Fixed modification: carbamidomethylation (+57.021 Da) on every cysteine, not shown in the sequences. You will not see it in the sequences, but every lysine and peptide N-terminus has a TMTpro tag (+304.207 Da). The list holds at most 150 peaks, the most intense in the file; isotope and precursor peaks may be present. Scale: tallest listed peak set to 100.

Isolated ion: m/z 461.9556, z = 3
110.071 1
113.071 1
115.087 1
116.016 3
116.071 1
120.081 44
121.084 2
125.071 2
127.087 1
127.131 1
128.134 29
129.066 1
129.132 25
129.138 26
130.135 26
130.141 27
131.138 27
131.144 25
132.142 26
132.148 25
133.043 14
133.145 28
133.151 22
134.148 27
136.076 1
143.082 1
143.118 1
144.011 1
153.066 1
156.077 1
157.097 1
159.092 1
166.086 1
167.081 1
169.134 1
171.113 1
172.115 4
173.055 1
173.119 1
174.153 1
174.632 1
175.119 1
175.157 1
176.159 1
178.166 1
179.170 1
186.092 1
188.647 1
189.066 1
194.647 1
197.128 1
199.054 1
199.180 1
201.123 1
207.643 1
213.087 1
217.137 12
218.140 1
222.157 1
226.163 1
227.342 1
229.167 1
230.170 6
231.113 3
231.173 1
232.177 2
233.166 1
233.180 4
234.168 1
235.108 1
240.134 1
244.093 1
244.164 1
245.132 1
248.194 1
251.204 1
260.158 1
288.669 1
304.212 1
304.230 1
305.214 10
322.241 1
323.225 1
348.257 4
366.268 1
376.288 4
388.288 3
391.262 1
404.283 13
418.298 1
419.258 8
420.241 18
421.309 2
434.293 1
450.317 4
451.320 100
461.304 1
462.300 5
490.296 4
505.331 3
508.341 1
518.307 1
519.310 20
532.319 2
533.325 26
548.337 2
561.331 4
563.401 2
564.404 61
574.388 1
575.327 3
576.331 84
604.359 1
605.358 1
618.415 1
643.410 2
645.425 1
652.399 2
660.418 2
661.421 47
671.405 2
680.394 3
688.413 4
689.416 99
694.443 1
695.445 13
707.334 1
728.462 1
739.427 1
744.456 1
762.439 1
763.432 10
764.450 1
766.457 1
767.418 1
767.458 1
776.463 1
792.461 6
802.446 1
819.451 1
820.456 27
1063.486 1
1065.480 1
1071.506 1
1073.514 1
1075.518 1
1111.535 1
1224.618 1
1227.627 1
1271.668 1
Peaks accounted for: [(127.131, "reporter ion"), (128.134, "reporter ion"), (129.132, "reporter ion"), (129.138, "reporter ion"), (130.135, "reporter ion"), (130.141, "reporter ion"), (131.138, "reporter ion"), (131.144, "reporter ion"), (132.142, "reporter ion"), (132.148, "reporter ion"), (133.145, "reporter ion"), (133.151, "reporter ion"), (134.148, "reporter ion"), (143.118, "int(GL-CO)"), (171.113, "int(GL)"), (173.055, "int(DG)"), (217.137, "int(LM-CO)"), (218.140, "int(LM-CO) isotope"), (226.163, "y1++"), (245.132, "int(LM)"), (305.214, "whole tag"), (376.288, "a1+"), (404.283, "b1+"), (434.293, "y1-NH3+"), (451.320, "y1+"), (519.310, "b2+"), (548.337, "a3+"), (564.404, "y2+"), (576.331, "b3+"), (661.421, "a4+"), (671.405, "b4-H2O+"), (689.416, "b4+"), (695.445, "y3+"), (792.461, "a5+"), (802.446, "b5-H2O+"), (820.456, "b5+")]
Plausible peptides:
1. VDGLMLK - 0.99
Mods: only the fixed ones
Calculated monoisotopic mass: 1382.8453 Da
Precursor error: -0.2 ppm
Share of listed intensity explained: 77%
Backbone bonds with an ion: 6 of 6
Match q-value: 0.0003
Protein's organism: Rattus norvegicus
Observed mass: 1382.845 Da
Order taken from the database: none

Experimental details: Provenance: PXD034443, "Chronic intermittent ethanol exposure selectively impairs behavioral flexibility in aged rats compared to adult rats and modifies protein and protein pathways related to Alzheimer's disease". Taxon: Rattus norvegicus. Young adult (8 weeks) and aged (70 weeks) rats received ethanol or water by gavage every other day ten times, then were tested for spatial memory and behavioral flexibility. Hippocampal proteomes and phosphoproteomes were compared between ethanol- and water-treated rats within each age group using TMTpro multiplexing, with one plex per age group fractionated into many runs. Sample details: material: hippocampus; time: aged (70 weeks old at start); tmt mix: ethanol gavage and water gavage rats; fraction: 12. Digested with trypsin. Instrument: Q Exactive HF.